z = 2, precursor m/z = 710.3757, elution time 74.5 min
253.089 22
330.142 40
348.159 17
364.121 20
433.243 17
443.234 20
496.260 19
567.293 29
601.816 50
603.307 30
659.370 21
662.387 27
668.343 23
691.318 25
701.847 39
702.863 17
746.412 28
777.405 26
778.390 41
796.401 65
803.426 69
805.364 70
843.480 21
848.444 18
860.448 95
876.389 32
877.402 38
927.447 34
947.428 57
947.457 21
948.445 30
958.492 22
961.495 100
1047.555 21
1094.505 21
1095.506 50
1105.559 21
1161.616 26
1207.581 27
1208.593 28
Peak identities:
mz,ion
691.318,y5
805.364,y6 +N
876.389,y7 +A
947.428,y8 +A
1094.505,y9 +F
1207.581,y10 +L
701.847,precursor-NH3²⁺
1208.593,y10 isotope
Proposed sequence: LVLFAANWDQSR (confidence 99%)
PTMs: none | Formula: C65H98N18O18 | Theoretical neutral mass: 1418.7306 Da | Mass error: +4.4 ppm | Backbone bonds with an ion: 6 of 11 | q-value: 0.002 | Protein's organism: Homo sapiens | Measured neutral mass: 1418.737 Da | Termini: one end was not made by the enzyme

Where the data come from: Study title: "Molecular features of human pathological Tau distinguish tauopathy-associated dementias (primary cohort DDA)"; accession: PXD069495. The sample material stems from Homo sapiens. The sample: material: cerebral cortex; clinical group: chronic traumatic encephalopathy; extract: sarkosyl-insoluble fraction. Peptides were produced with trypsin as the protease. The instrument in this experiment was timsTOF Pro.